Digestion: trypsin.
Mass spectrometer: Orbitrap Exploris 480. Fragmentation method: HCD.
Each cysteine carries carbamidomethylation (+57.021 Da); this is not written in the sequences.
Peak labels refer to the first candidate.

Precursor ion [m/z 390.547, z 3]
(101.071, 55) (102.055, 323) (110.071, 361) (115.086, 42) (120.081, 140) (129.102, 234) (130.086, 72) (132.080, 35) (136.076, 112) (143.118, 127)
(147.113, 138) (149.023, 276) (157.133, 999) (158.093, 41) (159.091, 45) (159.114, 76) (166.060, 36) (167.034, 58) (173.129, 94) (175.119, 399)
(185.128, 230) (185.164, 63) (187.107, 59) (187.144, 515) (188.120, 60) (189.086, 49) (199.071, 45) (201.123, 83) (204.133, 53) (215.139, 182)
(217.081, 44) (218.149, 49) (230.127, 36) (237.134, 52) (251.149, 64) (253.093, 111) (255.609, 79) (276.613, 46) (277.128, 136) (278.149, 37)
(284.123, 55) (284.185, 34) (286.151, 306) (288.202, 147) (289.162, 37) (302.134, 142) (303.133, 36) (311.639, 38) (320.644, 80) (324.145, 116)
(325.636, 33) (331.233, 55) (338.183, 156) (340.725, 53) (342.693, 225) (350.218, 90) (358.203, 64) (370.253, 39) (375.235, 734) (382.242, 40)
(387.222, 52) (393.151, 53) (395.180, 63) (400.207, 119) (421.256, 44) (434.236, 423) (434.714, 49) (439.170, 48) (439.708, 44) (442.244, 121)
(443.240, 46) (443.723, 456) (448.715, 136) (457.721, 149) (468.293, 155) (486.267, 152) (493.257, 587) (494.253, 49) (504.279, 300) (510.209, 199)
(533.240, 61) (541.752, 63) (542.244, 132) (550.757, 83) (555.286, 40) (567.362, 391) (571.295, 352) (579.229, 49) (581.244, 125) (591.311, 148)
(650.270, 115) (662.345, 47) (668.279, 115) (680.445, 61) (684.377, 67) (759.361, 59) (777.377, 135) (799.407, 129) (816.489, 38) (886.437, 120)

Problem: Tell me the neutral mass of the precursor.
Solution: 1168.619 Da [(m/z − 1.00728) × 3].

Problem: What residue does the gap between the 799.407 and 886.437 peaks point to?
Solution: Gap of 87.030 observed, consistent with residue mass 87.032 for serine (S).

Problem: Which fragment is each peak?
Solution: 175.12 y1 | 434.24 y4 | 571.30 y5 | 286.15 y5²⁺ | 684.38 y6 | 342.69 y6²⁺ | 799.41 y7 | 400.21 y7²⁺ | 886.44 y8 | 443.72 y8²⁺ | 493.26 y9²⁺ | 185.13 b2 | 158.09 y1-NH3 | 434.71 y8-H2O²⁺ | 157.13 a2 | 284.12 int(VSD-H2O) | 302.13 int(VSD) | 110.07 imm. H

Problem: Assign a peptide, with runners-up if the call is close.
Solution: AIVSDIHGTTR (prob. 99%)
Probably mixed in: AWHDASESIR [z=3] - 288.20 y2 | 375.24 y3 | 395.18 b3 | 504.28 y4 | 510.21 b4 | 581.24 b5 | 591.31 y5 | 662.35 y6 | 668.28 b6 | 777.38 y7